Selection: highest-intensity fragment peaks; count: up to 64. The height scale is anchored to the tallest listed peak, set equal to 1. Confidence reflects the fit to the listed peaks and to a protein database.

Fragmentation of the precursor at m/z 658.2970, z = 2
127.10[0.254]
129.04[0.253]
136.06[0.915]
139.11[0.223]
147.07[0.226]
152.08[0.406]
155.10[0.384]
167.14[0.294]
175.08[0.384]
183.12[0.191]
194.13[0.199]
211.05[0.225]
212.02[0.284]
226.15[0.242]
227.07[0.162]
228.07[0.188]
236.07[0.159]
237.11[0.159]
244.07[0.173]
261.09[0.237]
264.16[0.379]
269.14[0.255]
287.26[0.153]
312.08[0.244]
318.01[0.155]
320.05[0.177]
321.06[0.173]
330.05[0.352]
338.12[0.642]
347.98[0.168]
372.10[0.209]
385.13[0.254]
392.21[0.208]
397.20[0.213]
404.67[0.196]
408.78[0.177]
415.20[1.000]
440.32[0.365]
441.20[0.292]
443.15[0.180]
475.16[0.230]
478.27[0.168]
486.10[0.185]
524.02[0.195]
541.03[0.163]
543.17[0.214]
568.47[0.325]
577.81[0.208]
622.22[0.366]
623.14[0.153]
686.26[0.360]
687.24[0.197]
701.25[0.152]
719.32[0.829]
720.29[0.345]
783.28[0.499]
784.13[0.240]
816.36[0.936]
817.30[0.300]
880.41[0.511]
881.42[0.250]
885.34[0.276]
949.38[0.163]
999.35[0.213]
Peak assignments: 338.12 [b(4)-H3PO4+], 880.41 [y(8)+], 783.28 [y(7)+], 155.10 [b(2)+], 175.08 [y(1)+], 686.26 [y(6)+], 269.14 [b(3)+], 127.10 [a(2)+], 385.13 [y(3)+], 881.42 [y(8)+ isotope], 392.21 [y(7)++], 687.24 [y(6)+ isotope], 949.38 [y(9)-H3PO4+]
Sequence: GPNS(ph)PPPGM(ox)PLR 99%
Chemical formula: C53H87N16O19PS; Calculated mass: 1314.5792 Da; Precursor error: +0.2 ppm; Share of listed intensity explained: 23%; Protein: ATPase PAAT (Paat, Q9D2Q3); Species: Mus musculus; Precursor neutral mass: 1314.579 Da; Order not shown by the fragments: G1-P2, P7-M9, P10-L11

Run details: Biological source: Mus musculus. Sample details: material: endothelial cells; extract: phosphopeptide enrichment, TiO2. For these measurements the instrument was Orbitrap Fusion Lumos. Fragment masses are of low resolution, good to about 0.5 m/z.